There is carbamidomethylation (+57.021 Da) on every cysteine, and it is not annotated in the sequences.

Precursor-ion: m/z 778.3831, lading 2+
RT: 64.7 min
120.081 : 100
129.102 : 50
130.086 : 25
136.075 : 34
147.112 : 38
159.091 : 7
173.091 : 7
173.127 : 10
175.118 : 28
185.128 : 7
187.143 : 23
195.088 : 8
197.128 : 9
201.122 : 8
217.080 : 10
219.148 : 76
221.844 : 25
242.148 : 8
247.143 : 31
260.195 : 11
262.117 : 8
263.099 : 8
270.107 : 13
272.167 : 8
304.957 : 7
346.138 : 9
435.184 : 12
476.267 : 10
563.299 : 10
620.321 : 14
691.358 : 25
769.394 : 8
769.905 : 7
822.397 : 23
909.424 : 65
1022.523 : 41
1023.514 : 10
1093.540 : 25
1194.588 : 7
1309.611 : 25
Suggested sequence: VFDTALSMAGSSELK
Reliability: 99%
Mods: none
Chemical formula: C67H110N16O24S
Cleavages seen: 11 of 14
Organism: Mus musculus
Matched peaks: 120.081 imm(F) | 129.102 y(1)-H2O | 130.086 y(1)-NH3 | 147.112 y(1) | 173.091 int. TA | 173.127 int. LS-CO | 185.128 int. AL | 201.122 int. LS | 217.080 int. DT | 219.148 a(2) | 247.143 b(2) | 260.195 y(2) | 263.099 int. FD | 435.184 int. FDTA | 476.267 y(4) | 563.299 y(5) | 620.321 y(6) | 691.358 y(7) | 822.397 y(8) | 909.424 y(9) | 1093.540 y(11) | 1194.588 y(12) | 1309.611 y(13)

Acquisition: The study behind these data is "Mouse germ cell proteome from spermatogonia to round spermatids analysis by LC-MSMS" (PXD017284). Species of origin: Mus musculus. Sample details: material: male germ cells; fraction: fraction 3. The protease used was trypsin. MS instrument: Q Exactive HF | fragmentation: HCD.